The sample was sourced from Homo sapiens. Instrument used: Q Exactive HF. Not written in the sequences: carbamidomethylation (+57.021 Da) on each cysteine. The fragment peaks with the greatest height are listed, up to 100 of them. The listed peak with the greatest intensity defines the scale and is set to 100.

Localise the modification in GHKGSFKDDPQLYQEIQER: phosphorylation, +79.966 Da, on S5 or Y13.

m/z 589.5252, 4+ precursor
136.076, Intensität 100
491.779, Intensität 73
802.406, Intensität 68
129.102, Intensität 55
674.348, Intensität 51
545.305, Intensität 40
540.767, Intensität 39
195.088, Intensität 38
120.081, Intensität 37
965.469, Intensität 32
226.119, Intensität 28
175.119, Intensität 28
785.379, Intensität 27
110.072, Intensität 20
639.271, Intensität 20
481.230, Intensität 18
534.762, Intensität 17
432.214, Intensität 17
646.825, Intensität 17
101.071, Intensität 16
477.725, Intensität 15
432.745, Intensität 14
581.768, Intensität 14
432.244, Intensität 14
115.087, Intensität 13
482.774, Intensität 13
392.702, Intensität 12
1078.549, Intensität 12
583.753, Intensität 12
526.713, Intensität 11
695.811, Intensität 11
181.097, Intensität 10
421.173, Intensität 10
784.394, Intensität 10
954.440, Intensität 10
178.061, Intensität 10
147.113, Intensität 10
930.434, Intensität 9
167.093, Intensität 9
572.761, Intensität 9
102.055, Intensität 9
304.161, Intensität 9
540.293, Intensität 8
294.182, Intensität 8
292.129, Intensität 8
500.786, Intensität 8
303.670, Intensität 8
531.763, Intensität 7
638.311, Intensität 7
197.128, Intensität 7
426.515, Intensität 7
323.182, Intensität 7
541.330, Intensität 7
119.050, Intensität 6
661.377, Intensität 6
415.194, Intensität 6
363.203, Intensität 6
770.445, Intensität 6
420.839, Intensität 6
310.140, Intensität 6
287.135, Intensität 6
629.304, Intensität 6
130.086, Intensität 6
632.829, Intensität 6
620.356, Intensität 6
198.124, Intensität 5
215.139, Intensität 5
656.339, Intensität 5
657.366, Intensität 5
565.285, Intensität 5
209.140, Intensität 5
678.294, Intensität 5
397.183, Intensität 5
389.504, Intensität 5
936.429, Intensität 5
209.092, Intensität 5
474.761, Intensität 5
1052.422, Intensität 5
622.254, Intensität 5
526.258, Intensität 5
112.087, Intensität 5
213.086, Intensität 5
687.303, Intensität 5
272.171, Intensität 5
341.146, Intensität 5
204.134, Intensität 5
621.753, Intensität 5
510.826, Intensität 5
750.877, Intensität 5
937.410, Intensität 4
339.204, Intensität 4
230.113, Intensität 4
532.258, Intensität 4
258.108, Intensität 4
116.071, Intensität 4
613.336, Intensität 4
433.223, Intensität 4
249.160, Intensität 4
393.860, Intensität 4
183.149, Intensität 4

Supporting ion data: b11++ at 639.271, y7 at 965.469 and y8 at 1078.549. Fit: S5, not Y13. The answer is S5, corresponding to GHKGS[Phospho]FKDDPQLYQEIQER.

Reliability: high, 99%
Explained peaks: 101.071 = imm(Q), 102.055 = imm(E), 110.072 = imm(H), 112.087 = imm(R-NH3), 120.081 = imm(F), 136.076 = imm(Y), 167.093 = a2, 175.119 = y1, 195.088 = b2, 198.124 = internal-PQ-CO, 213.086 = internal-DP, 226.119 = internal-PQ, 230.113 = internal-QE-CO, 258.108 = internal-QE, 287.135 = y2-NH3, 292.129 = internal-YQ, 304.161 = y2, 323.182 = b3, 339.204 = internal-PQL, 341.146 = internal-DPQ, 392.702 = y6-H2O++, 415.194 = y3-NH3, 421.173 = internal-YQE, 426.515 = b11+++, 477.725 = b9-H3PO4++, 526.258 = b10-H3PO4++, 526.713 = b9++, 545.305 = y4, 639.271 = b11++, 646.825 = b12-H3PO4++, 656.339 = y5-H2O, 674.348 = y5, 687.303 = b12-NH3++, 695.811 = b12++, 784.394 = y6-H2O, 785.379 = y6-NH3, 802.406 = y6, 954.440 = b9-H3PO4, 965.469 = y7, 1052.422 = b9, 1078.549 = y8